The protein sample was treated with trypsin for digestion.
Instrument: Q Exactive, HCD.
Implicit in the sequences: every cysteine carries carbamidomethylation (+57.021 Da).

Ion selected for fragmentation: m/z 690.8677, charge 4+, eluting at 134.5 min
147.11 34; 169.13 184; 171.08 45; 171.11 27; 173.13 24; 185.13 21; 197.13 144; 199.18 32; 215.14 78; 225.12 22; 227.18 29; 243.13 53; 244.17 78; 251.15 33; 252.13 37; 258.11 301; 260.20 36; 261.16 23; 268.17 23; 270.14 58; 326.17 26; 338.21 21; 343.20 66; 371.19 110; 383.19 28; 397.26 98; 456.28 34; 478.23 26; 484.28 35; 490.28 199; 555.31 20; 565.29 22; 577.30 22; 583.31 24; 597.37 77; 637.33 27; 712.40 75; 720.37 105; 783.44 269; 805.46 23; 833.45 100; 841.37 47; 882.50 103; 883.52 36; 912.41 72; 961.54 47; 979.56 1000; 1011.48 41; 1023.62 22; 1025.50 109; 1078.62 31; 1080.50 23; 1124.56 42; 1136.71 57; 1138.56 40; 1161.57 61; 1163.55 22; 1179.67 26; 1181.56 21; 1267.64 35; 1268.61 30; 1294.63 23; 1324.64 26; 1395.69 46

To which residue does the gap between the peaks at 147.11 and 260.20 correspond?
The step is 113.09; leucine or isoleucine (L/I) has residue mass 113.08 and matches it.

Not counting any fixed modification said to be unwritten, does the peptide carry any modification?
No, there is none to report.

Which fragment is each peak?
147.11 y1
260.20 y2
397.26 y3
597.37 y5
712.40 y6
783.44 y7
882.50 y8
979.56 y9
490.28 y9^2
1078.62 y10
1179.67 y11
258.11 b3
371.19 b4
484.28 b5
555.31 b6
1161.57 b11
1324.64 b12
1395.69 b13
961.54 y9-H2O
343.20 a4
456.28 a5
169.13 int. VP-CO
171.11 int. AV
185.13 int. LA
197.13 int. VP
199.18 int. IL-CO
215.14 int. EI-CO
225.12 int. EI-H2O
227.18 int. IL
243.13 int. EI
251.15 int. LH
268.17 int. PVA
383.19 int. PVAD
478.23 int. KDYA
583.31 int. PVADSL

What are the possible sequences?
GAEILADTFKDYAVSTVPVADSLHLK
Match confidence: very high
Competing matches: none

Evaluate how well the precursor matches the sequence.
The calculated value is m/z 690.8668, and the resulting error is +1.3 ppm.

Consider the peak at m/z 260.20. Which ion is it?
m/z 260.20, ion y2, the last 2 residues (LK), charge 1+.

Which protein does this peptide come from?
N(G),N(G)-dimethylarginine dimethylaminohydrolase 1 (Ddah1, O08557), residues 150 to 175.

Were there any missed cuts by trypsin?
The missed-cleavage count is 1, with no cut after K10.